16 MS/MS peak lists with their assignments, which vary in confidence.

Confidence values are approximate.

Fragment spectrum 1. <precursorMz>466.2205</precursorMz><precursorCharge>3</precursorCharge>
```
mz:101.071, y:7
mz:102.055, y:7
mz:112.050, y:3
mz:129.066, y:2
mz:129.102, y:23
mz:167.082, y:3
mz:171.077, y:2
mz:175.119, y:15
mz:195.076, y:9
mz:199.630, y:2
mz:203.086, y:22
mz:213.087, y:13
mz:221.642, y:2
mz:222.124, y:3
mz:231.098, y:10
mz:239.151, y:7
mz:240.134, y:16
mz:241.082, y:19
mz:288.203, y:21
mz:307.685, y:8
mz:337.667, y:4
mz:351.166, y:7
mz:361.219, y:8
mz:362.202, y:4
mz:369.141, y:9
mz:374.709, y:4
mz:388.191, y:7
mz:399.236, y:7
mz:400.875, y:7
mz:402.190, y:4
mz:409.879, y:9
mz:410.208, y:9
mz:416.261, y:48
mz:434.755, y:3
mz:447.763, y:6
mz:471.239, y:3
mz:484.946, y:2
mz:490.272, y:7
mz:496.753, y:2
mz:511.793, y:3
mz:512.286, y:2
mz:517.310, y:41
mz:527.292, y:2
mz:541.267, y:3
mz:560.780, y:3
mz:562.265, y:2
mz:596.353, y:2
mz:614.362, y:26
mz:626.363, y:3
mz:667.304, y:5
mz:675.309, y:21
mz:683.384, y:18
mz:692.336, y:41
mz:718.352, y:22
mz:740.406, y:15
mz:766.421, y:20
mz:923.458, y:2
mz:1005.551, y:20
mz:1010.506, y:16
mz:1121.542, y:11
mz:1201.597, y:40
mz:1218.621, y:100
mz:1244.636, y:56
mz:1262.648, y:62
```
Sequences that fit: {"EEQKTS(+79.97)PTQLR": "98%"}
Mods: phosphorylation on S6
Explained intensity: 31%
Precursor neutral mass: 1395.640 Da
Order not fixed by the main ion series: E1-Q3, K4-S6
What each peak is:
mz,ion
101.07,imm. Q
102.06,a1
175.12,y1
231.10,a2
241.08,b2-H2O
288.20,y2
307.69,y5 2+
369.14,b3-H2O
399.24,y3-NH3
416.26,y3
496.75,y8-H2O 2+
517.31,y4
560.78,y9-H2O 2+
596.35,y5-H2O
614.36,y5
683.38,y6-H3PO4
1010.51,y8
1121.54,y9-NH3

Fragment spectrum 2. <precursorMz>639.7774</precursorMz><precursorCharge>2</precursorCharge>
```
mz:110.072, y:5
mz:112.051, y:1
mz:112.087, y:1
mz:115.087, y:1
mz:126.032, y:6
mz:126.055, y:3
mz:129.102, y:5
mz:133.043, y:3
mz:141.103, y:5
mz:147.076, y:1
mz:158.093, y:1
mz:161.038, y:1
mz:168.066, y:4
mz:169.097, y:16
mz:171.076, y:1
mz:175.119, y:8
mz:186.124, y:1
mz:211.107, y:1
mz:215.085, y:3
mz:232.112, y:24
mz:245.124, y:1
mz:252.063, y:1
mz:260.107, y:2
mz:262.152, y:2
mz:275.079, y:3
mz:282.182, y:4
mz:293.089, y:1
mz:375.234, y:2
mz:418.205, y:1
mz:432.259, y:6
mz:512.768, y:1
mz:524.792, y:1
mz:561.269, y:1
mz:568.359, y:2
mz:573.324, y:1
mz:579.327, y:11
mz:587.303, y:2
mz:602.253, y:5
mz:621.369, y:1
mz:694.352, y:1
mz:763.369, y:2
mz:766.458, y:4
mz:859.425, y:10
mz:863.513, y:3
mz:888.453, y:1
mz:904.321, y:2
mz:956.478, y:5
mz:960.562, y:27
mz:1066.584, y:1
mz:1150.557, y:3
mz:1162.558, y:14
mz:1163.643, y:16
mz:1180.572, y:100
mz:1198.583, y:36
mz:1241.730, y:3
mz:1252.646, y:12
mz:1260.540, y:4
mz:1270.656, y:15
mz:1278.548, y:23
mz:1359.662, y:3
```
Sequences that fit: {"SSSRS(+79.97)DGFLSR": "80%", "S(+79.97)SSRSDGFLSR": "5%"}
The doubt is over which residue is modified.
Precursor neutral mass: 1277.540 Da
What each peak is, taking the likeliest candidate:
mz,ion
112.09,imm. R-NH3
147.08,a2
158.09,y1-NH3
175.12,y1
245.12,y2-NH3
262.15,y2
375.23,y3
418.21,b4
579.33,y5
602.25,b6-H3PO4
694.35,y6
763.37,y7-H3PO4
904.32,b8
1278.55,parent

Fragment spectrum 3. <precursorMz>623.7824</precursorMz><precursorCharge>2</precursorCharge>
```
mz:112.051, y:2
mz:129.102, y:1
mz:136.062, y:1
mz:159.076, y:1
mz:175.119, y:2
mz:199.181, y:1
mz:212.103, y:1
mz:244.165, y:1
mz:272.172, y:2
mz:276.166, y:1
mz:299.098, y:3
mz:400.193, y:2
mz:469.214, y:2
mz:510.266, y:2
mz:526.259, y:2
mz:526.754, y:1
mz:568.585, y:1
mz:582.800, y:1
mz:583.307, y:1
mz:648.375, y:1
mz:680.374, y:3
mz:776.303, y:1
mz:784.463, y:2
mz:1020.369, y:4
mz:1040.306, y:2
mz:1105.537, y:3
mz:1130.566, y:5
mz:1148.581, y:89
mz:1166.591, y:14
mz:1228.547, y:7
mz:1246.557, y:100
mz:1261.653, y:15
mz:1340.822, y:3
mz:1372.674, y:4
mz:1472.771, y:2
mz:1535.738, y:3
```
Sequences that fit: {"AGRDS(+79.97)GIFSTR": "90%"}
Mods: phosphorylation on S5
Explained intensity: 39%
Precursor neutral mass: 1245.550 Da
Order not fixed by the main ion series: A1-D4, G6-I7, F8-S9
What each peak is:
mz,ion
175.12,y1
276.17,y2
400.19,b4
469.21,b5-H3PO4
510.27,y4
680.37,y6
1246.56,parent

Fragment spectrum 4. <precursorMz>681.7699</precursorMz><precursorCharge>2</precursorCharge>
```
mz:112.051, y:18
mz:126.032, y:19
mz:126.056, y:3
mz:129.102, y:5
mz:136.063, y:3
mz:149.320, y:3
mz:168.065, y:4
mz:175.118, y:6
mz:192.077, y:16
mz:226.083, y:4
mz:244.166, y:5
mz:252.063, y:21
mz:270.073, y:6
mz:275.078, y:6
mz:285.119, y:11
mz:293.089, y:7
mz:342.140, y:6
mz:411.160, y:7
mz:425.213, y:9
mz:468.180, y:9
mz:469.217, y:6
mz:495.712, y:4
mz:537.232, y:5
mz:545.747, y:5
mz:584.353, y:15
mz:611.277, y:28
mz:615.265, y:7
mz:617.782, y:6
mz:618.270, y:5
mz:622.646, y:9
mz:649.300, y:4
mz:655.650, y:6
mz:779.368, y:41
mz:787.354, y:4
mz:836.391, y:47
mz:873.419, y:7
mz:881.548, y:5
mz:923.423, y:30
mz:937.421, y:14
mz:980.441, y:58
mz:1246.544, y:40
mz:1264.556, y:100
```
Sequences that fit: {"S(+79.97)SQGSGPAGESYR": "55%", "SS(+79.97)QGSGPAGESYR": "40%"}
The doubt is over which residue is modified.
Precursor neutral mass: 1361.525 Da
What each peak is, taking the likeliest candidate:
mz,ion
175.12,y1
285.12,b3-H3PO4
342.14,b4-H3PO4
425.21,y3
537.23,y4-NH3
545.75,y11-H2O 2+
611.28,y5
779.37,y7
836.39,y8
923.42,y9
980.44,y10

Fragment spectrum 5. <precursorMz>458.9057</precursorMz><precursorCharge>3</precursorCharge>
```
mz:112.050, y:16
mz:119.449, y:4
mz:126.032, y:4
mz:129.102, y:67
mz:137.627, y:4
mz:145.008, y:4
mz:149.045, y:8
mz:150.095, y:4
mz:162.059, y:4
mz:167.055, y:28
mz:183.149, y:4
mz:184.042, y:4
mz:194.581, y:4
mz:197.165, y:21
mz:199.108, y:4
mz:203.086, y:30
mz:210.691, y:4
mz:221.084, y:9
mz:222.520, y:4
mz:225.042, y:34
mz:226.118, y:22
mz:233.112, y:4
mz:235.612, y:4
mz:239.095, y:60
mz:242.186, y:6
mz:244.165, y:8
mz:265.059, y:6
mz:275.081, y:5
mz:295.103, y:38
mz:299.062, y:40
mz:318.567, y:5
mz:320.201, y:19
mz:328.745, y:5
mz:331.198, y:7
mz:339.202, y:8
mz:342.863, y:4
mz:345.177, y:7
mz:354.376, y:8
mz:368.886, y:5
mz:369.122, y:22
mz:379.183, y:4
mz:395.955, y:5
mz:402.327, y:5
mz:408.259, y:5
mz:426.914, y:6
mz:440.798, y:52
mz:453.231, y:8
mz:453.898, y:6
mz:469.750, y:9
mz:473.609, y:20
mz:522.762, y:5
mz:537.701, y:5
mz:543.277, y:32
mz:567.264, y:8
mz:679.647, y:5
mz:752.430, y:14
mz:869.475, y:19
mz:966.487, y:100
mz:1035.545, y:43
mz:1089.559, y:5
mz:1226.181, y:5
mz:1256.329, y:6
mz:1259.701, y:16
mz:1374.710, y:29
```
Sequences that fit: {"KIPS(+79.97)PTKPDSPK": "98%"}
Mods: phosphorylation on S4
Explained intensity: 26%
Precursor neutral mass: 1373.695 Da
Order not fixed by the main ion series: K1-I2, P3-S4, P5-K7, P8-D9, P11-K12
What each peak is:
mz,ion
129.10,y1-H2O
242.19,b2
244.17,y2
331.20,y3
408.26,b4-H3PO4
453.23,parent-NH3 3+
469.75,y9-H3PO4 2+
522.76,b9 2+
543.28,y5
567.26,y10 2+
869.48,y8
1035.55,y10-H3PO4
1374.71,parent

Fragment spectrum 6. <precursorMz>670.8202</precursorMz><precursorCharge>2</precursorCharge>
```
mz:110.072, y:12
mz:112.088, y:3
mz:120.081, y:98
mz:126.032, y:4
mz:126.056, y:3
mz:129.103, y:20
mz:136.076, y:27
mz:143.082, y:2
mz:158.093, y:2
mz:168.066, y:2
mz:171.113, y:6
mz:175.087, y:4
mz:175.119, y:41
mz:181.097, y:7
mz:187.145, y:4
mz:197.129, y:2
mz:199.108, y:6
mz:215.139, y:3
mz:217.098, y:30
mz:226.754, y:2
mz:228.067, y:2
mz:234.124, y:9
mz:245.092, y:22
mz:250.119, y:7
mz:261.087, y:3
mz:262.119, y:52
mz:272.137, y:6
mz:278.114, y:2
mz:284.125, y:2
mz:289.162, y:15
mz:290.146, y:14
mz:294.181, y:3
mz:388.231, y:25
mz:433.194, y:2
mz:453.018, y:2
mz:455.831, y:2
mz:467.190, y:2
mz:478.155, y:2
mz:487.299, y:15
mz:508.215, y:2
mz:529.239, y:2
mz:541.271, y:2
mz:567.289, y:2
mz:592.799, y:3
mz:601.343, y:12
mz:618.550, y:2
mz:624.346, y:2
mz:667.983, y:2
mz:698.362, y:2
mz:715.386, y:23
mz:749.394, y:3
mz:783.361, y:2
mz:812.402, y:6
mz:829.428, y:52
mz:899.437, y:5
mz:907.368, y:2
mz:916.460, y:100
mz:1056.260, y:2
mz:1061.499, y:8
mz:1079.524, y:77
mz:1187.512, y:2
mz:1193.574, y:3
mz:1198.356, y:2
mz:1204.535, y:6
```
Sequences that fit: {"FNYSNNNVVNR": "99%"}
Mods: none
Explained intensity: 77%
Precursor neutral mass: 1339.626 Da
Order not fixed by the main ion series: none
What each peak is:
mz,ion
112.09,imm. R-NH3
120.08,imm. F
136.08,imm. Y
158.09,y1-NH3
175.12,y1
234.12,a2
245.09,b2-NH3
250.12,int(NY-CO)
262.12,b2
272.14,y2-NH3
278.11,int(NY)
289.16,y2
388.23,y3
487.30,y4
601.34,y5
698.36,y6-NH3
715.39,y6
812.40,y7-NH3
829.43,y7
899.44,y8-NH3
916.46,y8
1079.52,y9
1193.57,y10

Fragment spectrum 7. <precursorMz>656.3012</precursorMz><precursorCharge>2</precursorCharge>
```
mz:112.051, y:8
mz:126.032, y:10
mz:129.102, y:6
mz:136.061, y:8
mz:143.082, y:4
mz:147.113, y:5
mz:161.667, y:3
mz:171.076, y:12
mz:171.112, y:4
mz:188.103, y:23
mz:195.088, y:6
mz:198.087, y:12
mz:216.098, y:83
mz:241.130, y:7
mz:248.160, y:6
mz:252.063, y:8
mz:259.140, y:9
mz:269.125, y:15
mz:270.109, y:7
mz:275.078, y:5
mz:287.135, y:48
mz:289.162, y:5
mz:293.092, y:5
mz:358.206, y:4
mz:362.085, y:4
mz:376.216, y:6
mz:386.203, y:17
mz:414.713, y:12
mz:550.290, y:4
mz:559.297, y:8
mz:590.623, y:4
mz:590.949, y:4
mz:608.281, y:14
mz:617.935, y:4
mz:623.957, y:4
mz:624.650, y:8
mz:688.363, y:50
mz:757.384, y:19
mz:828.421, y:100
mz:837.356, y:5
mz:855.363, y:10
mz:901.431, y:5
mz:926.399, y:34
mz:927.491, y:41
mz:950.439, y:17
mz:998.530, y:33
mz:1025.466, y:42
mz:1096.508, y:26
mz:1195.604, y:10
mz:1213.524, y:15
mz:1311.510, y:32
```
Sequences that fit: {"NTAVAS(+79.97)PNTQTK": "99%"}
Mods: phosphorylation on S6
Explained intensity: 75%
Precursor neutral mass: 1310.588 Da
Order not fixed by the main ion series: N1-T2, P7-T9
What each peak is:
mz,ion
129.10,y1-H2O
147.11,y1
171.11,int(AV)
188.10,a2
198.09,b2-H2O
216.10,b2
248.16,y2
259.14,a3
269.13,b3-H2O
270.11,b3-NH3
287.14,b3
358.21,y3-H2O
376.22,y3
386.20,b4
414.71,y8-H3PO4 2+
550.29,y11-H3PO4 2+
688.36,y6
757.38,y7-H3PO4
828.42,y8-H3PO4
837.36,y7-H2O
855.36,y7
926.40,y8
927.49,y9-H3PO4
998.53,y10-H3PO4
1025.47,y9
1096.51,y10

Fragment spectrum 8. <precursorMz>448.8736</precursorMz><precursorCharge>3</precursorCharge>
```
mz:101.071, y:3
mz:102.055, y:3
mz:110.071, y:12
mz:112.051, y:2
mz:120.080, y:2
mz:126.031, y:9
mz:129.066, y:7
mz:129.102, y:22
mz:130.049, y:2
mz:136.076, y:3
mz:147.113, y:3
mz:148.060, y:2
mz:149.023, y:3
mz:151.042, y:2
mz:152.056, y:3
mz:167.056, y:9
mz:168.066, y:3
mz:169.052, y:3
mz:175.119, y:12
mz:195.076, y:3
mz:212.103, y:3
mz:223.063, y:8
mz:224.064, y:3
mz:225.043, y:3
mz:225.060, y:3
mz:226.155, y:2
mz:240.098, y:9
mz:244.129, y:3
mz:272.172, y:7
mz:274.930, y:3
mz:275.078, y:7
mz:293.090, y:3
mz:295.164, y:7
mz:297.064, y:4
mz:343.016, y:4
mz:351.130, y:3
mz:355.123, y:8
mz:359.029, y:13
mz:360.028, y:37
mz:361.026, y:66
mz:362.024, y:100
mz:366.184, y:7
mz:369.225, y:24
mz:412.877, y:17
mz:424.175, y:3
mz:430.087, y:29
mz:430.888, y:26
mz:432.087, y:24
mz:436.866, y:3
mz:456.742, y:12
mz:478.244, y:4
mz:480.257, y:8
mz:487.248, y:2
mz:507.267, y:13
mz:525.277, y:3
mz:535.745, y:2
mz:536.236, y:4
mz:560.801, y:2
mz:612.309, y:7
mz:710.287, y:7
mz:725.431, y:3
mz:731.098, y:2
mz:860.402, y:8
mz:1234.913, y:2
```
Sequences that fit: {"QQQLHSSS(+79.97)PPR": "75%", "QQQLHSS(+79.97)SPPR": "20%"}
The doubt is over which residue is modified.
Precursor neutral mass: 1343.599 Da
What each peak is, taking the likeliest candidate:
mz,ion
101.07,a1
110.07,imm. H
175.12,y1
240.10,b2-NH3
272.17,y2
369.23,y3
424.18,y7 2+
480.26,b4-H2O
525.28,y5-H3PO4
535.75,y9-H2O 2+
536.24,y9-NH3 2+
612.31,y6-H3PO4
710.29,y6

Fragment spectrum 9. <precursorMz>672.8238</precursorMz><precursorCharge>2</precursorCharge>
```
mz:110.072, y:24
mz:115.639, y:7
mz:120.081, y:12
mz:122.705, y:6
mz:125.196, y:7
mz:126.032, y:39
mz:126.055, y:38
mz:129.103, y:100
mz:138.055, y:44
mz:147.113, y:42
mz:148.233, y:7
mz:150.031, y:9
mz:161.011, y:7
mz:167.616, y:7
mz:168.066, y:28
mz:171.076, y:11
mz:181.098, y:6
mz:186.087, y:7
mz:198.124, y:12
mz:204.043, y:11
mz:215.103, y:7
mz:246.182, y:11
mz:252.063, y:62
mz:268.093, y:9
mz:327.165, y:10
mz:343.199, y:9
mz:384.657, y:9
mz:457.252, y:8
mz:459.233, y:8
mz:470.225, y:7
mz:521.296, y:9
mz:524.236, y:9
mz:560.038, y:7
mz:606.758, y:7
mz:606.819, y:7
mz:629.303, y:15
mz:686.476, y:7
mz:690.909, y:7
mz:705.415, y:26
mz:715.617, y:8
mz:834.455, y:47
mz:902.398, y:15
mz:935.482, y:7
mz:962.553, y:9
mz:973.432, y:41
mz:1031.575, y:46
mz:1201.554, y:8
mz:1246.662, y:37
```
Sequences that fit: {"S(+79.97)QSKEALSSTVK": "55%", "SQS(+79.97)KEALSSTVK": "40%"}
The doubt is over which residue is modified.
Precursor neutral mass: 1343.633 Da
What each peak is, taking the likeliest candidate:
mz,ion
129.10,y1-H2O
147.11,y1
246.18,y2
521.30,y5
705.42,y7
834.46,y8
962.55,y9
1031.58,y10-H2O

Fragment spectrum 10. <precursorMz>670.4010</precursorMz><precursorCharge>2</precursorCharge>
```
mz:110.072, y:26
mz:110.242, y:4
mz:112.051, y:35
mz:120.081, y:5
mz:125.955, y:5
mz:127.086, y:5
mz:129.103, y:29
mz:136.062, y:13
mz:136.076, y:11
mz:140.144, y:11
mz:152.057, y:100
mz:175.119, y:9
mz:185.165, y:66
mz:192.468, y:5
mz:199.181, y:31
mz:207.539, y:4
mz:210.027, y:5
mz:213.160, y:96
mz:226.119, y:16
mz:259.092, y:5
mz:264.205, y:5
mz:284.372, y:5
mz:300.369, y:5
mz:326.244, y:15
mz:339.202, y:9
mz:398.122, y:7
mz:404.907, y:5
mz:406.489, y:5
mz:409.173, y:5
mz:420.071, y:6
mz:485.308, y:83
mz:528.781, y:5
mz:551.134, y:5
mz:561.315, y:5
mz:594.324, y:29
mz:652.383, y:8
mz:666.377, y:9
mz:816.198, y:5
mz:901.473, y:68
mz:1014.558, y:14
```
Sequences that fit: {"LVIISNNTPQLK": "90%"}
Mods: none
Explained intensity: 51%
Precursor neutral mass: 1338.787 Da
Order not fixed by the main ion series: L1-V2, S5-T8, P9-K12
What each peak is:
mz,ion
129.10,y1-H2O
185.17,a2
213.16,b2
226.12,int(PQ)
326.24,b3
339.20,int(PQL)
485.31,y4
901.47,y8
1014.56,y9

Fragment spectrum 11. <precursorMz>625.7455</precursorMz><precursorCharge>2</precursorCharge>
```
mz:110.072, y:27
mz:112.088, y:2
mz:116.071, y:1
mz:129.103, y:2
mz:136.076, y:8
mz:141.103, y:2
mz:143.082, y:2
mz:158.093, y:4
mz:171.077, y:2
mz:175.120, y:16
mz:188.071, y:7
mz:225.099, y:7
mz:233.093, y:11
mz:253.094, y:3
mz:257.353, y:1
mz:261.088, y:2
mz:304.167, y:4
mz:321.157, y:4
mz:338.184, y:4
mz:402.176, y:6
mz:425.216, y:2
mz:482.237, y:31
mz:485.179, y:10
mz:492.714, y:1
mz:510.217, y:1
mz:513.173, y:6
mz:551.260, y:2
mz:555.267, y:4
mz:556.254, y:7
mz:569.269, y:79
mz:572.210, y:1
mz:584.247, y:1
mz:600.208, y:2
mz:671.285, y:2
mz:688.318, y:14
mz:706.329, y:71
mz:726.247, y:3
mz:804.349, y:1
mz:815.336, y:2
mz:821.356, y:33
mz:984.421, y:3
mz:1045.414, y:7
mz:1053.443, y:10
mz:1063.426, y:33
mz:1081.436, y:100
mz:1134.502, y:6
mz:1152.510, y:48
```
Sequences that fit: {"VS(+79.97)YDHSGSYR": "99%"}
Mods: phosphorylation on S2
Explained intensity: 56%
Precursor neutral mass: 1249.476 Da
Order not fixed by the main ion series: V1-S2
What each peak is:
mz,ion
110.07,imm. H
112.09,imm. R-NH3
136.08,imm. Y
158.09,y1-NH3
175.12,y1
225.10,int(HS)
253.09,int(DH)
321.16,y2-NH3
338.18,y2
402.18,y7-H2O 2+
425.22,y3
482.24,y4
492.71,y8 2+
551.26,y5-H2O
569.27,y5
584.25,b5-H3PO4
671.29,b6-H3PO4
688.32,y6-H2O
706.33,y6
815.34,b8-H3PO4
821.36,y7
984.42,y8
1053.44,y9-H3PO4

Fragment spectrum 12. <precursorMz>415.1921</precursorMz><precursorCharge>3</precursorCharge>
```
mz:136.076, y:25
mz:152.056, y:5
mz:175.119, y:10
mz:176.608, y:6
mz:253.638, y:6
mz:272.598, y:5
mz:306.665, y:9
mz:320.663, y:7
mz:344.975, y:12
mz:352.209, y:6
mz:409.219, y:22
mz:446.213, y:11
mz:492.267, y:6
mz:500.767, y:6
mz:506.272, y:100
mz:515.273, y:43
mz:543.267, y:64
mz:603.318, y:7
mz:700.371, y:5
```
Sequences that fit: {"YGRS(+79.97)PPPFSR": "98%"}
Mods: phosphorylation on S4
Explained intensity: 74%
Precursor neutral mass: 1242.554 Da
Order not fixed by the main ion series: Y1-S4, F8-S9
What each peak is:
mz,ion
136.08,imm. Y
175.12,y1
253.64,y4 2+
272.60,b4 2+
320.66,b6-H3PO4 2+
409.22,y3
446.21,b4-H3PO4
506.27,y4
543.27,b5-H3PO4
603.32,y5
700.37,y6

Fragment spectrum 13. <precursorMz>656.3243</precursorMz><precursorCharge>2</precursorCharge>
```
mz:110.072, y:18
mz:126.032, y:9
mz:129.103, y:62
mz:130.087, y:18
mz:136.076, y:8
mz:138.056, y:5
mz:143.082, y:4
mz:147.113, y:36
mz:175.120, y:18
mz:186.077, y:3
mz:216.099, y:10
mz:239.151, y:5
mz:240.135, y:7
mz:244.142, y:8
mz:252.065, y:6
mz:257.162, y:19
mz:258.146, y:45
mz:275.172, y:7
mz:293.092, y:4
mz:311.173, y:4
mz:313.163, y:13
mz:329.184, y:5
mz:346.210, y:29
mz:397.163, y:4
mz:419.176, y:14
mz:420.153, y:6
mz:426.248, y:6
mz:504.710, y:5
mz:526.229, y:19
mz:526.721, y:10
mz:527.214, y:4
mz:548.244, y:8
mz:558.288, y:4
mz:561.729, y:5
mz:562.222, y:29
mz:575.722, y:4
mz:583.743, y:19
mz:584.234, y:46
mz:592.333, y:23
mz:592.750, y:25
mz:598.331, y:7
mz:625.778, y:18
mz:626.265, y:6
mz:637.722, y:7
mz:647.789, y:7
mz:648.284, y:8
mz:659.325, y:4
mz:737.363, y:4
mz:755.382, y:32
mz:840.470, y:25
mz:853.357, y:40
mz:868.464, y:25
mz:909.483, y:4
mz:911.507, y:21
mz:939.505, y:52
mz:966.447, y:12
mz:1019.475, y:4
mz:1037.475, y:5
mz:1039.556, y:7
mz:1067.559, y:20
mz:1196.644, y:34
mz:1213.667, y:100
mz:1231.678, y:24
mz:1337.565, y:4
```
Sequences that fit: {"RSS(+79.97)IGSAGGLAQK": "85%", "RSSIGS(+79.97)AGGLAQK": "10%"}
The doubt is over which residue is modified.
Mods: phosphorylation on S3
Explained intensity: 43%
Precursor neutral mass: 1310.634 Da
Order not fixed by the main ion series: R1-S2, S3-G9
What each peak is, taking the likeliest candidate:
mz,ion
129.10,y1-H2O
130.09,y1-NH3
147.11,y1
216.10,int(GSA)
244.14,b2
257.16,y2-H2O
258.15,y2-NH3
275.17,y2
313.16,b3-H3PO4
329.18,y3-NH3
346.21,y3
426.25,b4-H3PO4
755.38,b9-H3PO4
853.36,b9
868.46,b10-H3PO4
939.51,b11-H3PO4
966.45,b10
1019.48,b11-H2O
1037.48,b11
1067.56,b12-H3PO4

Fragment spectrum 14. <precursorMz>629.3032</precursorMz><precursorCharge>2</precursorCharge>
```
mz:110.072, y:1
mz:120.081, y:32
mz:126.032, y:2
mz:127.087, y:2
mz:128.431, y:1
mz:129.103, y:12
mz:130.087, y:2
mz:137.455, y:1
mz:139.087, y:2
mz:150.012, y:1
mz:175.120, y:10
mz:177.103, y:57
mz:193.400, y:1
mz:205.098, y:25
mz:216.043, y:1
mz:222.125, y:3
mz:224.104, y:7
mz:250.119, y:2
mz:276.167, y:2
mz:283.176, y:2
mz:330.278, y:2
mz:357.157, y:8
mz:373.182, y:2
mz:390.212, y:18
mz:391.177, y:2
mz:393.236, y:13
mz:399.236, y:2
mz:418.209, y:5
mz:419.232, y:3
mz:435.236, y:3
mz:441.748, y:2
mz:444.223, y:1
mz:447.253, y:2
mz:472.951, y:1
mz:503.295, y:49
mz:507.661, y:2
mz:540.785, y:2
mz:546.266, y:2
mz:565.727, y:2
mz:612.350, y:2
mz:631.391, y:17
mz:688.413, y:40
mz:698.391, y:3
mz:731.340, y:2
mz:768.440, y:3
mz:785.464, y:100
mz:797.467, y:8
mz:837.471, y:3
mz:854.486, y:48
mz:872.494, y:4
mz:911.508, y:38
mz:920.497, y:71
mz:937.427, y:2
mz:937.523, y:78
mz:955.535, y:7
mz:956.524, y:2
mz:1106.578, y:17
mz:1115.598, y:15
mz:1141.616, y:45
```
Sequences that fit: {"GFTS(+79.97)PGKLNTR": "90%", "GFT(+79.97)SPGKLNTR": "5%"}
The doubt is over which residue is modified.
Mods: phosphorylation on S4
Explained intensity: 54%
Precursor neutral mass: 1256.592 Da
Order not fixed by the main ion series: G1-F2, T3-S4
What each peak is, taking the likeliest candidate:
mz,ion
120.08,imm. F
175.12,y1
177.10,a2
205.10,b2
276.17,y2
283.18,int(PGK)
373.18,y3-NH3
390.21,y3
393.24,y7 2+
503.30,y4
631.39,y5
688.41,y6
768.44,y7-NH3
785.46,y7
854.49,y8-H3PO4
955.54,y9-H3PO4

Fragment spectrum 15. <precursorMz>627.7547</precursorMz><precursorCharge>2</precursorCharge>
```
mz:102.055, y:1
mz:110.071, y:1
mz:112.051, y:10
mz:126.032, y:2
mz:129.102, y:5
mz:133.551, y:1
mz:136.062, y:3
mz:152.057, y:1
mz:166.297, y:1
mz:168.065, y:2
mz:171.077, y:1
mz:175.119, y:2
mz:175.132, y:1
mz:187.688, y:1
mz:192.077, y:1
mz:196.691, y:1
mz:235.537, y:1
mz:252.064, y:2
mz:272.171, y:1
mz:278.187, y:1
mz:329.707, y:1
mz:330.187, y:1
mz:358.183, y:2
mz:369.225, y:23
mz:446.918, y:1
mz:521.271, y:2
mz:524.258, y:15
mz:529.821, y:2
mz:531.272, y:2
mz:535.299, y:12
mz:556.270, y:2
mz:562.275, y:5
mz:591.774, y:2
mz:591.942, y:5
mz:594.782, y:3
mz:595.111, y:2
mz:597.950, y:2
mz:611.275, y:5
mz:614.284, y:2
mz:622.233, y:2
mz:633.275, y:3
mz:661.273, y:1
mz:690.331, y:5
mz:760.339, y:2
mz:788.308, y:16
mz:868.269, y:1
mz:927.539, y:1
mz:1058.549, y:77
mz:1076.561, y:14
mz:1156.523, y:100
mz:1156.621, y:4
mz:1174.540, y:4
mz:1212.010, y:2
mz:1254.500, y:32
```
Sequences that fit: {"RNSPS(+79.97)PS(+79.97)PPR": "98%"}
Mods: phosphorylation on S5 and phosphorylation on S7
Explained intensity: 28%
Precursor neutral mass: 1253.495 Da
Order not fixed by the main ion series: R1-S3, P4-S5, P6-S7
What each peak is:
mz,ion
175.12,y1
272.17,y2
330.19,a3
358.18,b3
369.23,y3
524.26,b5-H3PO4
535.30,y5-H3PO4
622.23,b5
633.28,y5
788.31,b7-H3PO4
868.27,b7-H2O
1254.50,parent

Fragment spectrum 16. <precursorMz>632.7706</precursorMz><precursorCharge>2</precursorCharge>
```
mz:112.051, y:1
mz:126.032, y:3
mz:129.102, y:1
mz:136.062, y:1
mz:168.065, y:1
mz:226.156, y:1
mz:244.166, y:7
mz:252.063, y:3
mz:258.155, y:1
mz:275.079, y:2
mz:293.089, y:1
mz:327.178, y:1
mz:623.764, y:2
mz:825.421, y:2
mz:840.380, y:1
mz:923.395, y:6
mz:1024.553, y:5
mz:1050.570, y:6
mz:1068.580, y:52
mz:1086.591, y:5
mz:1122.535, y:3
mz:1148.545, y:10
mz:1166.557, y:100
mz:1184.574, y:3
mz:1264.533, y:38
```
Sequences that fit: {"RTS(+79.97)ASASLS(+79.97)PK": "55%", "RTS(+79.97)ASAS(+79.97)LSPK": "10%", "RTSAS(+79.97)ASLS(+79.97)PK": "5%", "RTS(+79.97)AS(+79.97)ASLSPK": "5%"}
The doubt is over which residue is modified.
Precursor neutral mass: 1263.527 Da
What each peak is, taking the likeliest candidate:
mz,ion
129.10,y1-H2O
226.16,y2-H2O
244.17,y2
258.16,b2
327.18,b3-H3PO4
623.76,parent-H2O 2+
840.38,y8
923.40,b9-H3PO4
1264.53,parent

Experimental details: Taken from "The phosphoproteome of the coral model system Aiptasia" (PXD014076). Derived from Exaiptasia diaphana. Protease for the digest: trypsin. Processing: isotope clusters collapsed and converted to charge 1; other peaks left as measured.